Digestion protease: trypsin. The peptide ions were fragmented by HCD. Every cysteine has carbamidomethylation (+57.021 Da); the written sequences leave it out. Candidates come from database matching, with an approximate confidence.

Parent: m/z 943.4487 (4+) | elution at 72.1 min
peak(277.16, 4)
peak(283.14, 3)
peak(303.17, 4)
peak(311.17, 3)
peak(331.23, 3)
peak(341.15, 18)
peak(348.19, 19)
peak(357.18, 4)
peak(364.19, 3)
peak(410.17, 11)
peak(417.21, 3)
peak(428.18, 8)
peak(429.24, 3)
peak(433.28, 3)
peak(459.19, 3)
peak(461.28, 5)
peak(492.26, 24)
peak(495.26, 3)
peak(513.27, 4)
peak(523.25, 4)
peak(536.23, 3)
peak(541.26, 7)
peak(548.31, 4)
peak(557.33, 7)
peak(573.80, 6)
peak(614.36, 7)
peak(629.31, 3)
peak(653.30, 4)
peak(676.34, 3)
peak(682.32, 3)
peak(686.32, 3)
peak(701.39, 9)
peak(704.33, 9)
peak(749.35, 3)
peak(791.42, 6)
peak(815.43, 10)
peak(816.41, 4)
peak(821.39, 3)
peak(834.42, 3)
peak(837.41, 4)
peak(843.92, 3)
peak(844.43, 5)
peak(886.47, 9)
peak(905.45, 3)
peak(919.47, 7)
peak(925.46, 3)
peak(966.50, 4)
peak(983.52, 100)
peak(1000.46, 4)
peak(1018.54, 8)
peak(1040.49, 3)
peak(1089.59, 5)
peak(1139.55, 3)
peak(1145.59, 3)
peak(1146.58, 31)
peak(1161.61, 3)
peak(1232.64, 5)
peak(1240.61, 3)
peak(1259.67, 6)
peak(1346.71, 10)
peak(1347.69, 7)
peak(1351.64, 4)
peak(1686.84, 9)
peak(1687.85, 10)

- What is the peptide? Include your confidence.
  AIYLSGWQVAADANSAGDMYPDQSLYPANSGPELAK (confidence 0.99)

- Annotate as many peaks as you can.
  277.16 = internal IY; 283.14 = internal PAN; 331.23 = y3; 341.15 = internal PDQ; 348.19 = b3; 357.18 = internal VAAD; 364.19 = internal YLS; 428.18 = internal PDQS; 433.28 = a4; 461.28 = b4; 492.26 = y10++; 548.31 = b5; 557.33 = y5; 573.80 = y11++; 614.36 = y6; 701.39 = y7; 704.33 = internal PDQSLY; 791.42 = b7; 815.43 = y8; 843.92 = y16++; 886.47 = y9; 919.47 = b8; 925.46 = y17++; 966.50 = y10-NH3; 983.52 = y10; 1018.54 = b9; 1089.59 = b10; 1146.58 = y11; 1259.67 = y12; 1346.71 = y13; 1686.84 = y16; 1687.85 = y16 isotope